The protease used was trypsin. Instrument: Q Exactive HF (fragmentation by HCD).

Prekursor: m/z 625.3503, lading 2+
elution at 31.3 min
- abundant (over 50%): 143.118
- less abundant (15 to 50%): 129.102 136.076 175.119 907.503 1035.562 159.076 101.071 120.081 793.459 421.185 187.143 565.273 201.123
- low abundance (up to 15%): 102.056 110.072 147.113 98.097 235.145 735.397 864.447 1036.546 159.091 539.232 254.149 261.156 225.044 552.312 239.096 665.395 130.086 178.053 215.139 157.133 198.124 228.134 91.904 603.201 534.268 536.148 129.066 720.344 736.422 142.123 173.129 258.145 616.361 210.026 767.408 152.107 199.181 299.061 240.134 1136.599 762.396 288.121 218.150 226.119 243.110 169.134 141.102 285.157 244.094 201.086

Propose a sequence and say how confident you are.
LTGANGALTLYR (99%)

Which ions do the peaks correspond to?
175.119 is y1, 552.312 is y4, 665.395 is y5, 736.422 is y6, 793.459 is y7, 907.503 is y8, 1035.562 is y10, 1136.599 is y11, 215.139 is b2, 254.149 is b3-18, 187.143 is a2, 243.110 is int(GAN), 136.076 is imm. Y

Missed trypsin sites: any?
The peptide contains none.

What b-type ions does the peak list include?
b2.